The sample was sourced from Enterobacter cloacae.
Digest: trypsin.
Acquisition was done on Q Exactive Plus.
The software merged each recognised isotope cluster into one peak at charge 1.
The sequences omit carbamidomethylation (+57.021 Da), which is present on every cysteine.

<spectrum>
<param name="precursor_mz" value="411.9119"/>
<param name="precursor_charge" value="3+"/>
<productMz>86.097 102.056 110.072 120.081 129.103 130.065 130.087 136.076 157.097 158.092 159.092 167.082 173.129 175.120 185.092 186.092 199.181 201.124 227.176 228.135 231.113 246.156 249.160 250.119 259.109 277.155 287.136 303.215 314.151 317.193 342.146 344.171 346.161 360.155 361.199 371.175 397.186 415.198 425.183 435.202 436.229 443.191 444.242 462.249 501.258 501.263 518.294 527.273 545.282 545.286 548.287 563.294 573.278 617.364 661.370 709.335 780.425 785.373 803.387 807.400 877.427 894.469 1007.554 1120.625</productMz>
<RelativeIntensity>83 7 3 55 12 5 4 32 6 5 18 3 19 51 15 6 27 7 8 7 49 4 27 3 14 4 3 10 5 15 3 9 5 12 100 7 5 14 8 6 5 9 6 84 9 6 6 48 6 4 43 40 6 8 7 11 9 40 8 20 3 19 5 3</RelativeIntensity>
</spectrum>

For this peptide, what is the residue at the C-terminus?
Residue: lysine (K).

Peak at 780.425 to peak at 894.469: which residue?
gap=114.044; residue=asparagine (N); residue mass=114.043

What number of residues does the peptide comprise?
10 amino acid residues.

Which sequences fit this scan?
LLINYVENKK (confidence 99%)

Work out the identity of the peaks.
immonium L/I (86.097) | immonium Y (136.076) | a2 (199.181) | y7 (894.469) | y1-H2O (129.103) | y6 (780.425) | b2 (227.176) | b5 (617.364) | immonium E (102.056) | y4 (518.294) | y4-NH3 (501.263) | y8 (1007.554) | y1-NH3 (130.087)

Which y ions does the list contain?
y4, y6, y7 and y8.

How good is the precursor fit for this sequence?
Error +0.8 ppm vs. calculated m/z 411.9116.